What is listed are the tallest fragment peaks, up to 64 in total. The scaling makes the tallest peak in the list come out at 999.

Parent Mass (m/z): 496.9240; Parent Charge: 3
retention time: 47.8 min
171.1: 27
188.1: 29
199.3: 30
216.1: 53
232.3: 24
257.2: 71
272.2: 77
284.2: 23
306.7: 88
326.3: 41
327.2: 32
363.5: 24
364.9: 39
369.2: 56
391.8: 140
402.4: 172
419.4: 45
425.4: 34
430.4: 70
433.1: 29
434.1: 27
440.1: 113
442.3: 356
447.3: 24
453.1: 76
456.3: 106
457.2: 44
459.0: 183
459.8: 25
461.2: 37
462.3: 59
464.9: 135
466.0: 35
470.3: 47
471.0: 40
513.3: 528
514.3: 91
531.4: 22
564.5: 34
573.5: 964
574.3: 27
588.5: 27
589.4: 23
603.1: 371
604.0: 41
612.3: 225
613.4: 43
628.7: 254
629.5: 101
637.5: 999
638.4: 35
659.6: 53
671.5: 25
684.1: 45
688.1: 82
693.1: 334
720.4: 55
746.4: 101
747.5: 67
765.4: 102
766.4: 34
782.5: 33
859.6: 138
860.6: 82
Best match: NTQYVTGLVGSHGR
Confidence in the match: near certain
PTMs: none; Error: +1.4 ppm; Intensity explained: 60%; Protein: Transcription termination/antitermination protein NusG (nusG, Q5ZZQ0); Residues: 85-98; Protein's organism: Mesomycoplasma hyopneumoniae; Measured neutral mass: 1487.750 Da
Fragment matches: a2 = 188.1 | b2 = 216.1 | y2 = 232.3 | y6++ = 306.7 | y7++ = 363.5 | y3 = 369.2 | y8++ = 391.8 | y9++ = 442.3 | y4 = 456.3 | y4 13C = 457.2 | y13+++ = 459.0 | y5 = 513.3 | y5 13C = 514.3 | y11++ = 573.5 | y6 = 612.3 | y6 13C = 613.4 | b12++ = 629.5 | y12++ = 637.5 | y13++ = 688.1 | b7-H2O = 746.4 | y8-NH3 = 765.4 | y8-NH3 13C = 766.4 | y8 = 782.5

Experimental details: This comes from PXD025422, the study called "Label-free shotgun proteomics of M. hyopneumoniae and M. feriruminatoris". The study covers Mesomycoplasma hyopneumoniae 232 and Mycoplasma feriruminatoris. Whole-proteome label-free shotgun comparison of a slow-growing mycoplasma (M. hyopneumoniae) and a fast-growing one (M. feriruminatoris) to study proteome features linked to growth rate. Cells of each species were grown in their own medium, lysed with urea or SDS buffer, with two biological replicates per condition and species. Sample details: strain: 232; material: cells; medium: Hayflick medium without glucose with 0.5% sodium pyruvate; time: 48 h growth. enzyme=trypsin. The spectra come from LTQ Orbitrap Velos, and fragmentation was by CID. Fragment m/z values are accurate only to about 0.5.